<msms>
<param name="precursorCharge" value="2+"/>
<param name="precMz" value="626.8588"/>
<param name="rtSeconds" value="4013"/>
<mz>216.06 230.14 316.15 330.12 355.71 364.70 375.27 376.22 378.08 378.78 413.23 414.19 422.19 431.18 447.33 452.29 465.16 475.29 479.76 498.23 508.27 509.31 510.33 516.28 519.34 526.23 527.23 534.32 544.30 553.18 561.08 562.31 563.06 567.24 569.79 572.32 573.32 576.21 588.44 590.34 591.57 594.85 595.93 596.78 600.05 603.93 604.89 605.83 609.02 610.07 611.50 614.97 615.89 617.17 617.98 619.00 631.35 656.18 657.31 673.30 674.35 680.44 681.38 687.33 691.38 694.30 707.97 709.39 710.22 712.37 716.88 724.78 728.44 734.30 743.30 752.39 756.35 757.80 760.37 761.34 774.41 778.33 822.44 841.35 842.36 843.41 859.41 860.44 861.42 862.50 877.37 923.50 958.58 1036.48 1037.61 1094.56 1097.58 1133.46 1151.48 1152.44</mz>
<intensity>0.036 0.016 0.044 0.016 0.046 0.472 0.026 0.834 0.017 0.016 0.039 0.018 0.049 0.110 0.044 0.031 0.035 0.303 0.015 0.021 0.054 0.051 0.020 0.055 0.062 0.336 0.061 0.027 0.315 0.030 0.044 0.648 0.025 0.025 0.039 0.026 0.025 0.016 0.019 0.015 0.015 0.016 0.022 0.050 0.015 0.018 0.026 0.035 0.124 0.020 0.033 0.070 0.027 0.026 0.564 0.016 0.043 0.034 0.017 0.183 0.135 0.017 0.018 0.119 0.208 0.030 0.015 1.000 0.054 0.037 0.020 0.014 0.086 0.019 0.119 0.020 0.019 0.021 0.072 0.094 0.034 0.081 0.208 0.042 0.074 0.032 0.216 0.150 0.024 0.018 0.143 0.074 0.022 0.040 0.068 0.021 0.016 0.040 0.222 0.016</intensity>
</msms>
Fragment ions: 376.22 is y1 +K[TMT6plex], 475.29 is y2 +V, 562.31 is y3 +S, 709.39 is y4 +F, 822.44 is y5 +L, 923.50 is y6 +T, 1037.61 is y7 +N, 569.79 is y8²⁺ +T, 216.06 is b2 +NT, 431.18 is b4 +NT, 544.30 is b5 +L, 778.33 is b7 +FS, 877.37 is b8 +V, 413.23 is b4-H2O, 526.23 is b5-H2O, 673.30 is b6-H2O, 760.37 is b7-H2O, 761.34 is b7-NH3, 859.41 is b8-H2O, 516.28 is a5, 691.38 is b6 or y4-H2O, 617.98 is parent-H2O²⁺, 710.22 is y4 iso1, 860.44 is b8-H2O iso1
Best candidate: NTNTLFSVK[TMT6plex]
How sure: secure
Modifications: a TMT 6/10/11-plex tag on K9 | Error: +0.4 ppm | Matched intensity: 64% | Source protein: DNA-binding protein SATB1 (SATB1, Q01826) | Location: 736-744 | Taxon: Homo sapiens

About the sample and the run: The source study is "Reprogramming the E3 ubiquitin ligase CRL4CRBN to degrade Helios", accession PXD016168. organism=Homo sapiens. Cleaved with trypsin. Instrument used: Orbitrap Fusion Lumos. Fragmentation used: CID. Fragments were measured at unit resolution, so match them within 0.5 m/z.